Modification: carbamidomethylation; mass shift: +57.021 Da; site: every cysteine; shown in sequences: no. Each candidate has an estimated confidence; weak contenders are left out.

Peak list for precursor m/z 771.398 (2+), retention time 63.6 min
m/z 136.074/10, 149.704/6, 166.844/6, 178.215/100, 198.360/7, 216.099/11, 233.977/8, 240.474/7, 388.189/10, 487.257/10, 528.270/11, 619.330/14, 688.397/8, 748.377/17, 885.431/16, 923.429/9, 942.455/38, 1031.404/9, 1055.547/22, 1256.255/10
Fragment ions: 136.074 (imm. Y); 388.189 (b3); 487.257 (b4); 528.270 (y8^2); 619.330 (y4); 748.377 (y5); 885.431 (y6); 942.455 (y7); 1055.547 (y8)
Best candidate: (pyro)-QLYVLGHEAMK(gg)R [99%]
Modified residues: cyclisation to pyroglutamate on the N-terminus and a diglycine remnant of ubiquitin on K11 | Formula: C68H108N20O19S | Calculated monoisotopic mass: 1540.7820 Da | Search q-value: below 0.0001 | From protein: Ubiquitin-like modifier-activating enzyme 1 (UBA1, P22314) | Protein positions: 58-69

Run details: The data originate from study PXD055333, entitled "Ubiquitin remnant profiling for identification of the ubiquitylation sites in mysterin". The sample originates from Homo sapiens. Sample details: strain: HEK293T; material: cells; genotype: mysterin RING finger mutant (H4014N) overexpression; extract: K-ε-GG ubiquitin remnant peptide enrichment. The protein sample was treated with trypsin for digestion. Spectra from Orbitrap Fusion Lumos, fragmentation method HCD.